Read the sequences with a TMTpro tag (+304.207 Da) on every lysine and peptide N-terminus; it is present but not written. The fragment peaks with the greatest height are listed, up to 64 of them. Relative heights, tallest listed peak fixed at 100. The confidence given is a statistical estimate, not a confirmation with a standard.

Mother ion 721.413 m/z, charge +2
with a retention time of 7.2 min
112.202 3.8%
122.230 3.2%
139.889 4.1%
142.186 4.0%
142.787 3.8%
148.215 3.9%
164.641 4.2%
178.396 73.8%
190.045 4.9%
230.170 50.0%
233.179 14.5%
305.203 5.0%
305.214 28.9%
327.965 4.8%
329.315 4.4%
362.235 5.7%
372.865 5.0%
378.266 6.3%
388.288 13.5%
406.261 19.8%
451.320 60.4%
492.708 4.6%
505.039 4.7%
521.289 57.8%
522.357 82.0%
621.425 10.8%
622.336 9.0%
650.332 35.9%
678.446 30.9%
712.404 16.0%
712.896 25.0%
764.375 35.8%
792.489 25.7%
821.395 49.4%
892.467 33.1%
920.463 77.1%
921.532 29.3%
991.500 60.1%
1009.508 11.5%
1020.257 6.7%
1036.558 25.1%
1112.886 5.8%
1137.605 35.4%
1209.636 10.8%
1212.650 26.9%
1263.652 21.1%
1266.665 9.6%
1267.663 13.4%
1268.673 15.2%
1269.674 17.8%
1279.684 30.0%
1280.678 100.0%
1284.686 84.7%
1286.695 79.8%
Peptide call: TDENGVAK
Confidence: firm
Other candidates: none
Mods: only the fixed ones
Molecular formula: C49[13C]14H106N12[15N]4O21
Bonds covered: 7 of 7
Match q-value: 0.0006
Precursor neutral mass: 1440.811 Da
Fragment annotation:
cleaved tag	305.214
a1	378.266
b1	406.261
y1	451.320
b2	521.289
y2	522.357
y3	621.425
a3	622.336
b3	650.332
y4	678.446
precursor-18^2	712.404
precursor-17^2	712.896
b4	764.375
y5	792.489
b5	821.395
a6	892.467
b6	920.463
y6	921.532
b7	991.500
y7	1036.558

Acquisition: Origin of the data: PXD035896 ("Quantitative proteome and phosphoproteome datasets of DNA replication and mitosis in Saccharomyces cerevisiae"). The specimen is from Saccharomyces cerevisiae. enzyme=trypsin. Tandem mass spectra were obtained by HCD.